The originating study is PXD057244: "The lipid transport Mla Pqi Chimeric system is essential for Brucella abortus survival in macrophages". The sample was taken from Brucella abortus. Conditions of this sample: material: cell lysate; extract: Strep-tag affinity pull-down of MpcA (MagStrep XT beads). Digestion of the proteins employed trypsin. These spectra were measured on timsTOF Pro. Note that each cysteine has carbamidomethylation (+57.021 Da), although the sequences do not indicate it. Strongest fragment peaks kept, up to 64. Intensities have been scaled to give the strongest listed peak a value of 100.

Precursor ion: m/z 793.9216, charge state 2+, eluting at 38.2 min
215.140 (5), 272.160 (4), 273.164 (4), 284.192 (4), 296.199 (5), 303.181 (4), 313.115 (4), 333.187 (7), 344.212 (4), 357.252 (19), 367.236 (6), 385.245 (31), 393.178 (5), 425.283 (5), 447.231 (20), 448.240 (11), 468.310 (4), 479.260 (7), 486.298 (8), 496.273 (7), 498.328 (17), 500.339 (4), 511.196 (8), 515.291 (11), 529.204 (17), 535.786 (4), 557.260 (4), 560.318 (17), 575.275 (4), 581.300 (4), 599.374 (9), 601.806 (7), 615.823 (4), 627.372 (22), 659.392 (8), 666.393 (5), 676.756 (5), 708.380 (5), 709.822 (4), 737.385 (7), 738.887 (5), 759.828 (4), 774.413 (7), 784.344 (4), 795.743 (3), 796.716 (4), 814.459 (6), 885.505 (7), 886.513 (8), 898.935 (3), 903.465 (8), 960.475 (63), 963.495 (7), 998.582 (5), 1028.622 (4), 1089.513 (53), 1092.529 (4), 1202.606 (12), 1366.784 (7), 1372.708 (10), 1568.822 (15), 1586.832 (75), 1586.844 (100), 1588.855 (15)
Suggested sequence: ITGLLEGEDVINTGR (0.99)
Mods: none
Error: -1.6 ppm
Matched intensity: 58%
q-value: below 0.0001
Species: Brucella abortus
Observed mass: 1585.829 Da
Order not shown by the fragments: T13-R15
Peak identities:
1586.844,prec
960.475,y9
1089.513,y10
385.245,b4
627.372,b6
447.231,y4
357.252,a4
498.328,b5
560.318,y5
1202.606,y11
1372.708,y13
599.374,a6
659.392,y6
903.465,y8
737.385,y14++
774.413,y7
333.187,y3
601.806,y11++
367.236,b4-H2O
666.393,b7-H2O
215.140,b2
272.160,b3